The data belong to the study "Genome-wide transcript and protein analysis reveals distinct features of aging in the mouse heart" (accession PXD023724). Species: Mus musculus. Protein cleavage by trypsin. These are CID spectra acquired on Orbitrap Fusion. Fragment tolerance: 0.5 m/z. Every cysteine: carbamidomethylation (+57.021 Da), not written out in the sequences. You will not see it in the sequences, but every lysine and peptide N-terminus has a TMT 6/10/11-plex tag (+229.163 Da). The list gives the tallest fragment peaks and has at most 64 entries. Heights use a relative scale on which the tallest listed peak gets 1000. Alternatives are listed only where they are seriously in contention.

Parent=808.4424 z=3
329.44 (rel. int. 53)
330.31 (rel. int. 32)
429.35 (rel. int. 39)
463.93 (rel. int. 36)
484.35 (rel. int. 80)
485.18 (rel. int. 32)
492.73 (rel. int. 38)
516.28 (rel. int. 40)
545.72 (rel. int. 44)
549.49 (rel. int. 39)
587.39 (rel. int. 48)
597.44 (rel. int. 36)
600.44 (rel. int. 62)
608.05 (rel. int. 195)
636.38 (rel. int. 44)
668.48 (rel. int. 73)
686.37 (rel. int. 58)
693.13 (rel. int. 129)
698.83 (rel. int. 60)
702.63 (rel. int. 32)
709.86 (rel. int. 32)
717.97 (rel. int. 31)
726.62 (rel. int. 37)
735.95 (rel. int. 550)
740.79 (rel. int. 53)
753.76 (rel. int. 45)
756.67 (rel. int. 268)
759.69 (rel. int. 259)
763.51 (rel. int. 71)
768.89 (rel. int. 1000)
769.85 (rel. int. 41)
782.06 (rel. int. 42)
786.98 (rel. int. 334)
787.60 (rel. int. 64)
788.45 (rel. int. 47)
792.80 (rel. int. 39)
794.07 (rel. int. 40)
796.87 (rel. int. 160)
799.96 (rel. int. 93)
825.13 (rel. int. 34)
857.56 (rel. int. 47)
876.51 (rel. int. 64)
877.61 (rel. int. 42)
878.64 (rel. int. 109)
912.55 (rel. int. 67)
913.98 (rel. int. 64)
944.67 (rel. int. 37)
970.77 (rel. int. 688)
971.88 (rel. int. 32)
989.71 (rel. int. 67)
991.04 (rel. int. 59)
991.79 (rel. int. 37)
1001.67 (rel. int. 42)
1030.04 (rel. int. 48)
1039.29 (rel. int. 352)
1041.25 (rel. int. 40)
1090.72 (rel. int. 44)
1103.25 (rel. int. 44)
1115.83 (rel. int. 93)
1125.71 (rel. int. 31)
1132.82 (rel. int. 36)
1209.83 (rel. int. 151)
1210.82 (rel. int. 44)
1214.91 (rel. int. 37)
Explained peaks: y4 at 484.35 | y4 M+1 at 485.18 | y5 at 597.44 | b4 at 600.44 | b11 2+ at 608.05 | y6 at 668.48 | b19 3+ at 693.13 | b20 3+ at 735.95 | b6 at 756.67 | b21 3+ at 768.89 | y7-H2O at 787.60 | b7 at 857.56 | y8 at 876.51 | y8 M+1 at 877.61 | b16 2+ at 878.64 | y18 2+ at 912.55 | b8 at 944.67 | b18 2+ at 970.77 | y9 at 989.71 | b9 at 1001.67 | b19 2+ at 1039.29 | y21 2+ at 1041.25 | b20 2+ at 1103.25 | b10 at 1115.83 | y11 at 1209.83 | y11 M+1 at 1210.82 | b11 at 1214.91
ID: ISVAGVTSGNVGYLAHAIHQVT
Est. probability: 0.99
PTMs: only the fixed ones; Calculated mass: 2422.3171 Da; Cleavages seen: 16 of 21; Source protein: Aspartate aminotransferase, mitochondrial (Got2, P05202); Position in protein: 408-429; Observed mass: 2422.305 Da